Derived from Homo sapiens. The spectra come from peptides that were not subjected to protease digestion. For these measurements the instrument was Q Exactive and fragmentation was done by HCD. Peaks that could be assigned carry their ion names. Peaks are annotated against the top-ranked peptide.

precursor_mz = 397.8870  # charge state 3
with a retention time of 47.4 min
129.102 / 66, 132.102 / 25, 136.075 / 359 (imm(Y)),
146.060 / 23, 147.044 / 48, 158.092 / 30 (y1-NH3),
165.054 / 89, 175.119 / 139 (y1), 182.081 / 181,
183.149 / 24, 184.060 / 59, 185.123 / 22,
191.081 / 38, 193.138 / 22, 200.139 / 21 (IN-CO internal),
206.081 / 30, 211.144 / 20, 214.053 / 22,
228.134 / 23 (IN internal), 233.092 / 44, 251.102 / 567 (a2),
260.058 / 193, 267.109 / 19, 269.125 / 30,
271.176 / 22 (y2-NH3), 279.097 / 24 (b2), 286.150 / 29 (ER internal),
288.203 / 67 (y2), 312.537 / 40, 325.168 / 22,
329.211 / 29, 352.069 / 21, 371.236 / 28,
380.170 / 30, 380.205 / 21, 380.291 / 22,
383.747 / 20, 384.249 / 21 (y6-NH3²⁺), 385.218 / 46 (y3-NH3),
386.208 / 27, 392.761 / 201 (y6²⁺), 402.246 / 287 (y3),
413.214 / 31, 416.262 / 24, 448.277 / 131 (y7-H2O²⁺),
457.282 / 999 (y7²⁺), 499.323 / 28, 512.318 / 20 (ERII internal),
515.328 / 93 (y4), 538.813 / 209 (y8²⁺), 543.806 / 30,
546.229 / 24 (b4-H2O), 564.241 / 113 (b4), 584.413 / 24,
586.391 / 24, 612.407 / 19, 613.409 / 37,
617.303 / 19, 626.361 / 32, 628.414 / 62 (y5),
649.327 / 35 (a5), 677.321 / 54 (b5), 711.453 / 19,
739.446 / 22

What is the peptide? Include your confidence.
* DYERIINLR (0.99)